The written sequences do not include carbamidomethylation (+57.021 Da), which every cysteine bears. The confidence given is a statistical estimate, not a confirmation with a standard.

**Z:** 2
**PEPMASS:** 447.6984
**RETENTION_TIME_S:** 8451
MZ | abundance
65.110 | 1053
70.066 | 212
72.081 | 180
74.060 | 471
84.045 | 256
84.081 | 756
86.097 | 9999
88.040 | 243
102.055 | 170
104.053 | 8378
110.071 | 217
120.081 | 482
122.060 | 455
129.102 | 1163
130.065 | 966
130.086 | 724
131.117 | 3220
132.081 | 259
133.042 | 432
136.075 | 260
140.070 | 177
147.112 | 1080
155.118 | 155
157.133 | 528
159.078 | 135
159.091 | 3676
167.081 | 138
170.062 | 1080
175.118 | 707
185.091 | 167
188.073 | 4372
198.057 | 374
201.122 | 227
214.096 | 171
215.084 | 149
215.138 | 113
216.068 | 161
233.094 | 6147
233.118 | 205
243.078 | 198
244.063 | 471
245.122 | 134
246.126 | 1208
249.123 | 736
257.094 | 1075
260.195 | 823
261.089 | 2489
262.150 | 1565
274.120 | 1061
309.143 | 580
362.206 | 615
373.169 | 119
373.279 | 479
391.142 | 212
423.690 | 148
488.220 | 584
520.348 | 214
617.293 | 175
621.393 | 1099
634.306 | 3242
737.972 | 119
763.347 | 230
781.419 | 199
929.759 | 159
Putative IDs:
#1 MEDTRDK [60%]
#2 none of these [40%]
Measured neutral mass: 893.382 Da
Peak identities: 74.06 is imm. T; 84.05 is imm. E-H2O; 84.08 is imm. K-NH3; 88.04 is imm. D; 102.06 is imm. E; 104.05 is imm. M; 129.10 is y1-H2O; 130.09 is y1-NH3; 147.11 is y1; 233.09 is a2; 243.08 is b2-H2O; 261.09 is b2; 309.14 is y5-NH3++; 617.29 is y5-NH3; 634.31 is y5; 763.35 is y6

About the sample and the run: Species: Homo sapiens. Note that fragmentation was by HCD.